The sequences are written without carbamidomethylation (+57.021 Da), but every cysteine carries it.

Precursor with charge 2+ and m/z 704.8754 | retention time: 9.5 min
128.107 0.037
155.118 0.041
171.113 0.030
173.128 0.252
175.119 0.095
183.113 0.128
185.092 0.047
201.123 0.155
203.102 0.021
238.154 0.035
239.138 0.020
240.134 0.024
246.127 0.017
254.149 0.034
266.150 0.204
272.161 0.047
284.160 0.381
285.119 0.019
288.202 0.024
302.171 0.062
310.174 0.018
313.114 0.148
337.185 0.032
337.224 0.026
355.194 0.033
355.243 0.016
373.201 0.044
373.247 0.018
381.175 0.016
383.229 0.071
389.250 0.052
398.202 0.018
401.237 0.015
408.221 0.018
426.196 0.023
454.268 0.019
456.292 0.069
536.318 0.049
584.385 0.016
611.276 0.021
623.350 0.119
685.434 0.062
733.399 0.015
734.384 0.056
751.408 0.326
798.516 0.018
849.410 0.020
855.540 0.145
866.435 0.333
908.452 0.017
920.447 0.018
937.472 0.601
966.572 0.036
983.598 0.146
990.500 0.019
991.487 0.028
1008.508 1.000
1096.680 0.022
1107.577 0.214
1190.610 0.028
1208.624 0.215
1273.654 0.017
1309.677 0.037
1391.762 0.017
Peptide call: VTTVAADQSFTIR (confidence 0.99)
Elemental formula: C61H101N17O21
Theoretical neutral mass: 1407.7358 Da
Precursor error: +0.3 ppm
Intensity explained: 77%
Measured neutral mass: 1407.736 Da
Assignments: 171.113 [internal VA]; 173.128 [a2]; 175.119 [y1]; 183.113 [b2-18]; 185.092 [internal TT-18]; 201.123 [b2]; 203.102 [internal TT]; 254.149 [internal TVA-18]; 272.161 [internal TVA]; 284.160 [b3-18]; 288.202 [y2]; 302.171 [b3]; 373.247 [a4]; 383.229 [b4-18]; 389.250 [y3]; 401.237 [b4]; 454.268 [b5-18]; 536.318 [y4]; 623.350 [y5]; 733.399 [y6-18]; 734.384 [y6-17]; 751.408 [y6]; 849.410 [y7-17]; 866.435 [y7]; 920.447 [y8-17]; 937.472 [y8]; 990.500 [y9-18]; 991.487 [y9-17]; 1008.508 [y9]; 1107.577 [y10]; 1190.610 [y11-18]; 1208.624 [y11]; 1309.677 [y12]

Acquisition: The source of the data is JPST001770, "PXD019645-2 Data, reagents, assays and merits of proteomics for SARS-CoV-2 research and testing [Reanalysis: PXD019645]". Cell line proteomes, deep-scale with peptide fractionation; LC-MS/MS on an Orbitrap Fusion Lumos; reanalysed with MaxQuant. The digesting enzyme was trypsin. The instrument used was Orbitrap Fusion Lumos.